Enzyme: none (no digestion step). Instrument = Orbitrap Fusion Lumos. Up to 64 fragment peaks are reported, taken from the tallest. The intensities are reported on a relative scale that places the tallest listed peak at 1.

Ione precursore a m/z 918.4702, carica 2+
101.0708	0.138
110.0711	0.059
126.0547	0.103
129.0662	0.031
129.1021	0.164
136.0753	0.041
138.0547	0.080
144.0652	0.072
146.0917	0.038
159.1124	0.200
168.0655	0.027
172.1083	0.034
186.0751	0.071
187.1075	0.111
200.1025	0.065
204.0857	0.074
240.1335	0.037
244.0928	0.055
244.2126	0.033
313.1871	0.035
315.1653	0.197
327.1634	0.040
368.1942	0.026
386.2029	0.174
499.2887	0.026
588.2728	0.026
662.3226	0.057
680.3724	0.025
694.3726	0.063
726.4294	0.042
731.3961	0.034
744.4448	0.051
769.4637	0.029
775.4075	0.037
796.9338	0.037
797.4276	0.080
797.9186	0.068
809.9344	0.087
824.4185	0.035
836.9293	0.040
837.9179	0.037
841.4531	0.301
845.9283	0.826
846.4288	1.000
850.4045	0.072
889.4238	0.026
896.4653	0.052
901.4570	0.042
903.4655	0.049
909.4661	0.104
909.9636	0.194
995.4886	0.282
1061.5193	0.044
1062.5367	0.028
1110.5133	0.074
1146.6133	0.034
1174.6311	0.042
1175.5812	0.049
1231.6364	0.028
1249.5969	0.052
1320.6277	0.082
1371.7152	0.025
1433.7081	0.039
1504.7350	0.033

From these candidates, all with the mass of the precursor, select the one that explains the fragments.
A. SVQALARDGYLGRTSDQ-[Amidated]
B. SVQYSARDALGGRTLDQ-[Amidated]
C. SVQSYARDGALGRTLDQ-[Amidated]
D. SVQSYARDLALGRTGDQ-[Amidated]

The answer is A. Ion types: b and y; matched: 16 for A, 4 for B, 4 for C and 4 for D.

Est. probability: 0.99
Labelled peaks: y1 = 146.09; y6 = 662.32; y7 = 775.41; y9 = 995.49; y10 = 1110.51; b2 = 187.11; b3 = 315.17; b4 = 386.20; b5 = 499.29; b7 = 726.43; b8 = 841.45; b10 = 1061.52; b11 = 1174.63; b12 = 1231.64; b13++ = 694.37; b16++ = 845.93; y1-NH3 = 129.07; y2-NH3 = 244.09; y5-NH3 = 588.27; y11-NH3 = 1249.60; y12-NH3 = 1320.63; y13-NH3 = 1433.71; y14-NH3 = 1504.74; b4-H2O = 368.19; b8-NH3 = 824.42; b16-H2O++ = 836.93; a2 = 159.11; prec-H2O++ = 909.47; prec-NH3++ = 909.96; int. QA-CO = 172.11; int. QA = 200.10; int. QAL = 313.19; Imm-Q = 101.07; Imm-Y = 136.08; b16++ 13C = 846.43